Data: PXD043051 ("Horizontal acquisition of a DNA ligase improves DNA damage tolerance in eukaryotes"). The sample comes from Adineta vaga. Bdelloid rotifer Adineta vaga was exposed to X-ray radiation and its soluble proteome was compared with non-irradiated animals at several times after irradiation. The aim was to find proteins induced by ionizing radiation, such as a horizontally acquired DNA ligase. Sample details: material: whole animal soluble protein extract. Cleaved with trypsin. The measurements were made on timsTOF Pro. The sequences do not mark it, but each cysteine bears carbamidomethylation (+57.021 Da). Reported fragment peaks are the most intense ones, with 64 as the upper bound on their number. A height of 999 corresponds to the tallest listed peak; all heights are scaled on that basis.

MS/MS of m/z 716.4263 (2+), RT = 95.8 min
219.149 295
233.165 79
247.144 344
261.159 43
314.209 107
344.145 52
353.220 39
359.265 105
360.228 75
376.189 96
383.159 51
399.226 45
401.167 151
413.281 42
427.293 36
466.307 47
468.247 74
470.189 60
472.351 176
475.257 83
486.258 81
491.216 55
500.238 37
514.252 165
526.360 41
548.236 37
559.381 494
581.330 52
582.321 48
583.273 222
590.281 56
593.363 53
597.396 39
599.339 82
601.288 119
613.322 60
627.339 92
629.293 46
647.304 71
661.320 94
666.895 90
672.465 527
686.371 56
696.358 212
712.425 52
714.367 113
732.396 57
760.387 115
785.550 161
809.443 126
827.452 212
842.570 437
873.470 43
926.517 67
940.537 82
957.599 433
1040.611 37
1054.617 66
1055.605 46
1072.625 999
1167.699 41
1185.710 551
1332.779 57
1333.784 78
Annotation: y(3) 359.265, y(4) 472.351, y(5) 559.381, y(6) 672.465, y(7) 785.550, y(8) 842.570, y(9) 957.599, y(10) 1072.625, y(11) 1185.710, y(11)^2 593.363, y(12) 1332.779, y(12)^2 666.895, b(2) 247.144, b(3) 360.228, b(4) 475.257, b(5) 590.281, b(6) 647.304, b(7) 760.387, b(8) 873.470, y(10)-18 1054.617, y(10)-17 1055.605, y(11)-18 1167.699, b(6)-18 629.293, a(2) 219.149, a(7) 732.396, internal FI-28 233.165, internal FI 261.159, internal LLS 314.209, internal IDD 344.145, internal FID 376.189, internal DGLL 399.226, internal IDDG 401.167, internal LLSL 427.293, internal FIDD 491.216, y(12) M+1 1333.784
Interpretation: VFIDDGLLSLLVK
Confidence in the match: 0.50
Alternatives: VFIDDGLISLLVK (confidence 0.50)
Observed mass: 1430.838 Da